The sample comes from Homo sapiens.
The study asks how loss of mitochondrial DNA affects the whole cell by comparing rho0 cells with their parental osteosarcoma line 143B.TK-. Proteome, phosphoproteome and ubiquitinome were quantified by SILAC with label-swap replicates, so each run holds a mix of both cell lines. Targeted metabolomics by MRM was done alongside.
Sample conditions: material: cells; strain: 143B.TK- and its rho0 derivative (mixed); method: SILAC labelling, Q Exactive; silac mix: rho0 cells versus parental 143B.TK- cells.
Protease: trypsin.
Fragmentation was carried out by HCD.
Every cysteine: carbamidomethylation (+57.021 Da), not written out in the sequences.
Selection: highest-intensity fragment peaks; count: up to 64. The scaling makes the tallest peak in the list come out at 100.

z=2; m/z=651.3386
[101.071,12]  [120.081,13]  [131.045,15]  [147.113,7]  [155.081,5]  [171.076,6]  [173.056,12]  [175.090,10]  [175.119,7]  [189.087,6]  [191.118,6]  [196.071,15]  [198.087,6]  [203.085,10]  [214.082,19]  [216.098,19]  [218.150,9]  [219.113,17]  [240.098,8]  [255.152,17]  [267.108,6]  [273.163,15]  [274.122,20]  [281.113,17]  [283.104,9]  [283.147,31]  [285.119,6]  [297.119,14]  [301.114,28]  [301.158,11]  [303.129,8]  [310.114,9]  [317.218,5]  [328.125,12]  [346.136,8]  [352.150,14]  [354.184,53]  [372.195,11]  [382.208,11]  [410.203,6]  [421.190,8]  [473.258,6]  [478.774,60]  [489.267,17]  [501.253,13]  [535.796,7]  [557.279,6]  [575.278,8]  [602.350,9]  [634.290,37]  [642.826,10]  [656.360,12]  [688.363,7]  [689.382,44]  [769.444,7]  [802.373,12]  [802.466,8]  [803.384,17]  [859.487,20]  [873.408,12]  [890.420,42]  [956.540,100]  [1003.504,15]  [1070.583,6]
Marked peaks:
147.11  y1 +K
218.15  y2 +A
317.22  y3 +V
489.27  y5 +GD
602.35  y6 +I
689.38  y7 +S
802.47  y8 +I
859.49  y9 +G
956.54  y10 +P
478.77  y10++
1070.58  y11 +N
535.80  y11++
131.05  b1 +[+43.0058]-S
346.14  b3 +TN
214.08  b2-H2O
328.13  b3-H2O
642.83  precursor-NH3++
382.21  internal-NPGI
Putative peptide: [+43.0058]-STNPGISIGDVAK
Estimated confidence: secure
Elemental formula: C54H92N16O21; Share of listed intensity explained: 37%; Source protein: High mobility group protein B3 (HMGB3, O15347); Location: 113-125; Taxon: Homo sapiens; Residues whose order the peaks leave open: G9-D10